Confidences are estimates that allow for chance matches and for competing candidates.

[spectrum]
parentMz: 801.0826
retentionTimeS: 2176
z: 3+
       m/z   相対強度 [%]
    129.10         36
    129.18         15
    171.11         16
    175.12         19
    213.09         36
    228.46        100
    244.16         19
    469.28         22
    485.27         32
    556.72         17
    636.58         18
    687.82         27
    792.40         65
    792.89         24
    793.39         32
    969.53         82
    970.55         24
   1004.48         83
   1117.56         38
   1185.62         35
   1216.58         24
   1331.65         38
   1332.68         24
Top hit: VSYRASQPDLVDTPTSSKPQPK [90%]
Chemical formula: C104H169N29O36
Precursor mass error: -1.1 ppm
Intensity explained: 59%
Cleavages seen: 8 of 21
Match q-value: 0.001
Organism: Homo sapiens
Order taken from the database: V1-Q7, P8-D9, P14-K18, P19-Q20, P21-K22
Peak identities: b9+ = 1004.48; y9+ = 969.53; b7+ = 792.40; b12+ = 1331.65; b10+ = 1117.56; int. PD = 213.09; y1-H2O+ = 129.10; y11+ = 1185.62; y9++ = 485.27; y4+ = 469.28; y2+ = 244.16

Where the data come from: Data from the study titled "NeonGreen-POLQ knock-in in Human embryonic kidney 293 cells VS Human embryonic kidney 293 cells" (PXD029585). This one is from Homo sapiens. Digested with trypsin. The instrument was Orbitrap Exploris 480, and the fragmentation method was HCD.